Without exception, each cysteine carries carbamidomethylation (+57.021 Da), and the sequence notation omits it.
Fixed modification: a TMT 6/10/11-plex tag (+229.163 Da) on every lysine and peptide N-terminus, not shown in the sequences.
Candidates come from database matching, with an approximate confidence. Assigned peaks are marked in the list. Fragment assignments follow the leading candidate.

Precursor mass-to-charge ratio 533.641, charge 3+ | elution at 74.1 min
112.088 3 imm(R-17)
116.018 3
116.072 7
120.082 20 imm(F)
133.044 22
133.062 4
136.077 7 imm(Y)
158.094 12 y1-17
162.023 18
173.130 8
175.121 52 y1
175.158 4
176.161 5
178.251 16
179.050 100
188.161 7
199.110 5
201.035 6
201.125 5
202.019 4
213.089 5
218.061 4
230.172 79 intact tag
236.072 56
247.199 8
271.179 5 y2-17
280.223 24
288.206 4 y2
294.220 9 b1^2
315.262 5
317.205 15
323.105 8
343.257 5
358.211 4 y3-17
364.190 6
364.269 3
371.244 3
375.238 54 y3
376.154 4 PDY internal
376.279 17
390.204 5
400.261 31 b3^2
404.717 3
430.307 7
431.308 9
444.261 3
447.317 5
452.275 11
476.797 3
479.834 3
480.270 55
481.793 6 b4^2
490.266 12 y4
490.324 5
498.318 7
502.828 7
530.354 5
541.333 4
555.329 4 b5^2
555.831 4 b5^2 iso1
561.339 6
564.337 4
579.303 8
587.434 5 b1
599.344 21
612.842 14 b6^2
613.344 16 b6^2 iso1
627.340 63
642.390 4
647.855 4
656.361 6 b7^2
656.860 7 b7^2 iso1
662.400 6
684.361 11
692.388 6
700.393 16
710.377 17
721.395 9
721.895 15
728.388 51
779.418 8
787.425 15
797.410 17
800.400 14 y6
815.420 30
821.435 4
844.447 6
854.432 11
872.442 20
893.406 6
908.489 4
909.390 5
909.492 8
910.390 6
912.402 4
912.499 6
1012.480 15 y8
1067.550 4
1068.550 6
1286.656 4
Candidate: KPDYFN(+0.98)SLR
Assignment confidence: confident, 99%
Calculated monoisotopic mass: 1597.8870 Da
Cleavages seen: 7 of 8
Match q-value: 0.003
Protein: Periplasmic binding protein (Dhaf_0343, B8G1N7)
Position in protein: 287-295
Measured neutral mass: 1597.901 Da

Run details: organism=Desulfitobacterium hafniense DCB-2. The sample: strain: DCB-2; material: cells; extract: OFF-Gel peptide fraction; fraction: 06. Digestion: trypsin. These are HCD spectra acquired on Orbitrap Fusion Lumos.